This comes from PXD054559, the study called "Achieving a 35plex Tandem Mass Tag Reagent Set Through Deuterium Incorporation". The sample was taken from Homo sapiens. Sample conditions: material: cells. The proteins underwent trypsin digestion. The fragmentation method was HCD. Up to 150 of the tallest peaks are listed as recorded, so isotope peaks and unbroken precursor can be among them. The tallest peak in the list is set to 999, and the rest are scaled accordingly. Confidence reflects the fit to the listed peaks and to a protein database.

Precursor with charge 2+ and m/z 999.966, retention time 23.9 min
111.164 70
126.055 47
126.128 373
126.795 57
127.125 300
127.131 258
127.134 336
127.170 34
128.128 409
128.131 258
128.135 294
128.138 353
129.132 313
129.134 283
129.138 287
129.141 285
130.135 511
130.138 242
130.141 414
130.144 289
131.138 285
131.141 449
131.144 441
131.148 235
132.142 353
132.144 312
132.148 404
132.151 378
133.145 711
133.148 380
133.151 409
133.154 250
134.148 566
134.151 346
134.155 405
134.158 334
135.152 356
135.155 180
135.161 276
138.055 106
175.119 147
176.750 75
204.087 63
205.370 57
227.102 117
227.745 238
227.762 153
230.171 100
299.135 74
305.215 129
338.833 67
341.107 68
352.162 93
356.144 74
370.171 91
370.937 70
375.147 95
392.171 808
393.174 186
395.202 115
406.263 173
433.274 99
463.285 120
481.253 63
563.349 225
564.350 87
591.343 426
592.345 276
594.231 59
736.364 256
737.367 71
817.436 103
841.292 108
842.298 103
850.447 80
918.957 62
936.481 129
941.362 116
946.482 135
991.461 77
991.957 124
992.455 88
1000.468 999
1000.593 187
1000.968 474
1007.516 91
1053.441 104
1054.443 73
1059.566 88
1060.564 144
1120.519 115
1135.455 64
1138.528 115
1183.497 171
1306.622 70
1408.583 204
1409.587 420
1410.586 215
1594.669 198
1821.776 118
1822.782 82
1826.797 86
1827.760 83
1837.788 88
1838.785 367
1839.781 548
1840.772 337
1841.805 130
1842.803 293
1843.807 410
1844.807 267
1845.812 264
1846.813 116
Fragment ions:
reporter 126.128
reporter 127.125
reporter 127.131
reporter 127.134
reporter 128.128
reporter 128.131
reporter 128.135
reporter 128.138
reporter 129.132
reporter 129.134
reporter 129.138
reporter 129.141
reporter 130.135
reporter 130.138
reporter 130.141
reporter 130.144
reporter 131.138
reporter 131.141
reporter 131.144
reporter 131.148
reporter 132.142
reporter 132.144
reporter 132.148
reporter 132.151
reporter 133.145
reporter 133.148
reporter 133.151
reporter 133.154
reporter 134.148
reporter 134.151
reporter 134.155
reporter 134.158
reporter 135.152
reporter 135.155
reporter 135.161
y1+ 175.119
intact tag 305.215
int PEE 356.144
y3-NH3+ 375.147
y3+ 392.171
y3+ iso1 393.174
b1+ 406.263
b2+ 463.285
a3+ 563.349
a3+ iso1 564.350
b3+ 591.343
b3+ iso1 592.345
y5+ 594.231
b5+ 817.436
y7+ 841.292
y7+ iso1 842.298
b6+ 946.482
precursor-NH3++ 991.461
precursor-NH3++ iso1 991.957
precursor-NH3++ iso2 992.455
y9+ 1053.441
y9+ iso1 1054.443
b7+ 1059.566
y12+ 1408.583
Call: (tmtpro)-TGQPEELVSC(cam)SDC(cam)GR, probability 99%
Elemental formula: C73[13C]7H132N22[15N]2O31S2 | Bond coverage: 10 of 14 | Neutral mass: 1997.917 Da | Order taken from the database: P4-E5, S9-C10, S11-D12, C13-G14